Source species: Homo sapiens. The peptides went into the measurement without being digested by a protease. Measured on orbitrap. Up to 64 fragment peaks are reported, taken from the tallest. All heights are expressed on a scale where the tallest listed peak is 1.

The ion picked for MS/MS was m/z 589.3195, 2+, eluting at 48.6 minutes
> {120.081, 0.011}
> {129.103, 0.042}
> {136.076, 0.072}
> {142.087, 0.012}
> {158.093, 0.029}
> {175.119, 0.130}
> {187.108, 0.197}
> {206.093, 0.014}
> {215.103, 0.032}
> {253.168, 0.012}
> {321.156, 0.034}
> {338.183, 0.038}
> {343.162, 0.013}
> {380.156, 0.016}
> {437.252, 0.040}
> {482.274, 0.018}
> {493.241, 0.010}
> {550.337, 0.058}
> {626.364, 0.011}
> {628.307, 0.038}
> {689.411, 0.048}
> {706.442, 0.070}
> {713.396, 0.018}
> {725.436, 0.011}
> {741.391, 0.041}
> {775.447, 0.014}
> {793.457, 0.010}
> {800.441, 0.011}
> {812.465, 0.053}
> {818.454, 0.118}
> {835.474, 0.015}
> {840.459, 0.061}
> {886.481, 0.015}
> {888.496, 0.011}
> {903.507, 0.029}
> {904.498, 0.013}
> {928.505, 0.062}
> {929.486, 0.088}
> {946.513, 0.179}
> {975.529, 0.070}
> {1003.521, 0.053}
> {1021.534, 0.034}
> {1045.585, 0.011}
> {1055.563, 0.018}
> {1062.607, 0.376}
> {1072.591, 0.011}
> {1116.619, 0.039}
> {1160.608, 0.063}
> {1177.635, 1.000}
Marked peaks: y(1) +R 175.119, y(2) +Y 338.183, y(3) +V 437.252, y(4) +L 550.337, y(5) +R 706.442, y(6) +E 835.474, y(7)++ +Q 482.274, y(8) +V 1062.607, b(2) +DV 215.103, b(3) +Q 343.162, b(5) +ER 628.307, b(6) +L 741.391, b(7) +V 840.459, b(8) +Y 1003.521, y(1)-NH3 158.093, y(2)-NH3 321.156, y(5)-NH3 689.411, y(6)-NH3 818.454, y(7)-NH3 946.513, y(8)-NH3 1045.585, a(2) 187.108, a(6) 713.396, a(7) 812.465, a(8) 975.529, precursor 1177.635, imm(Y) 136.076
Suggested sequence: DVQERLVYR (near certain, 99%)
PTMs: none | Calculated monoisotopic mass: 1176.6251 Da | Mass error: -0.6 ppm | Share of listed intensity explained: 83% | Backbone bonds with an ion: 8 of 8 | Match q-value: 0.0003 | Protein: Conserved oligomeric Golgi complex subunit 3 (COG3, Q96JB2)